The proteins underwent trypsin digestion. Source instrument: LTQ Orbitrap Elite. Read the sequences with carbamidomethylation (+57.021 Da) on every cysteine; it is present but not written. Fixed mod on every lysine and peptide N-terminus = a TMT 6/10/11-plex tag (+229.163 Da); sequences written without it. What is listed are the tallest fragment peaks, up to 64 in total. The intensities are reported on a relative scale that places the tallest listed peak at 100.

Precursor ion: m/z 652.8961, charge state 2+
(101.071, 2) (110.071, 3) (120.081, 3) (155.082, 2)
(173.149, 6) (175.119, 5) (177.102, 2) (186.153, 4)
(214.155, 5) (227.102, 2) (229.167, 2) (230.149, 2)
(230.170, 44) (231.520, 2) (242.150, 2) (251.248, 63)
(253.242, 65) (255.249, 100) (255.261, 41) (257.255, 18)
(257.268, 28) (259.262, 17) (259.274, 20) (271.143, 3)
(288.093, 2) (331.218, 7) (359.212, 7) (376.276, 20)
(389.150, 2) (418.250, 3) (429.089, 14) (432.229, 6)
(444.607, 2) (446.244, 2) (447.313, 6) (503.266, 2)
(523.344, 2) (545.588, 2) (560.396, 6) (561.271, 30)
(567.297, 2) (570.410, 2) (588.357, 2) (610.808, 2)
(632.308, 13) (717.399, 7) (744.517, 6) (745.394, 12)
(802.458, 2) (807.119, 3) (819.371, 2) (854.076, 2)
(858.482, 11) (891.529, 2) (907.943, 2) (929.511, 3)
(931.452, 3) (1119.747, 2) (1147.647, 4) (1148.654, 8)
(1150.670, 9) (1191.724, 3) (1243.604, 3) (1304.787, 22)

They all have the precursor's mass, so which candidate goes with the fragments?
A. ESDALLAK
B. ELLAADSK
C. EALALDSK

Answer: A

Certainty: confident
Assignments:
230.17 cleaved tag
331.22 a1
359.21 b1
376.28 y1
418.25 a2
446.24 b2
447.31 y2
560.40 y3
561.27 b3
632.31 b4
717.40 a5
744.52 y5
745.39 b5
858.48 b6
929.51 b7
1304.79 precursor